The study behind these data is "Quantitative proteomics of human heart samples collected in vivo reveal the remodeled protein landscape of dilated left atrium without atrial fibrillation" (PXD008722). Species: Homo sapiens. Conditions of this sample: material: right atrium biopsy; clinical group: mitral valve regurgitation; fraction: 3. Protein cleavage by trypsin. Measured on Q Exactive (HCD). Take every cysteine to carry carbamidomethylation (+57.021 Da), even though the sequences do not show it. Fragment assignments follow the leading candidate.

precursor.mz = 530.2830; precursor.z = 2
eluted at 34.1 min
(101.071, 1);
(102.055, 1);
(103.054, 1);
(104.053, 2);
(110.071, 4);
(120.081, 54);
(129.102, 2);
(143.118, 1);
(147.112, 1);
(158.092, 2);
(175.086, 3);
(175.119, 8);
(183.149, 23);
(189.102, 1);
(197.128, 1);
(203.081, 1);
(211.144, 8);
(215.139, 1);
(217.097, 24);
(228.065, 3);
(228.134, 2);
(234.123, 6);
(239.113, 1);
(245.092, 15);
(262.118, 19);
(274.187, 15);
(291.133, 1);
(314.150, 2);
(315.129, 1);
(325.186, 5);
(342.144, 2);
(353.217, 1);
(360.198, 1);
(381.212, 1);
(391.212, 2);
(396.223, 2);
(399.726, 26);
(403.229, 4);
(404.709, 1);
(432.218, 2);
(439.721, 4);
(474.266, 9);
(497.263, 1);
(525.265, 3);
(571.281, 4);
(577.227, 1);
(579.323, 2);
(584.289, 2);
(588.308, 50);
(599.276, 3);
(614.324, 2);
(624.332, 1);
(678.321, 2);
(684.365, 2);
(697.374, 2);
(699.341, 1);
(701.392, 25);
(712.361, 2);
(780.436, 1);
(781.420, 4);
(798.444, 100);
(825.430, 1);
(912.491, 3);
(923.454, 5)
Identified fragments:
102.06 → Imm-E
120.08 → Imm-F
158.09 → y1-NH3
175.12 → y1
183.15 → internal-PL-CO
211.14 → internal-PL
228.13 → internal-LN
234.12 → a2
245.09 → b2-NH3
262.12 → b2
274.19 → y2
315.13 → internal-NAE
325.19 → internal-NPL
342.14 → b3-NH3
391.21 → y7-NH3++
396.22 → internal-PLNA
399.73 → y7++
403.23 → y3
474.27 → y4
525.27 → internal-PLNAE
571.28 → y5-NH3
588.31 → y5
624.33 → internal-PLNAEV
684.37 → y6-NH3
701.39 → y6
780.44 → y7-H2O
781.42 → y7-NH3
798.44 → y7
912.49 → y8
Hits:
* FNPLNAEVR, probability 99%
Modified residues: none; Error: +0.5 ppm; Share of listed intensity explained: 82%; Cleavages seen: 8 of 8; Precursor neutral mass: 1058.551 Da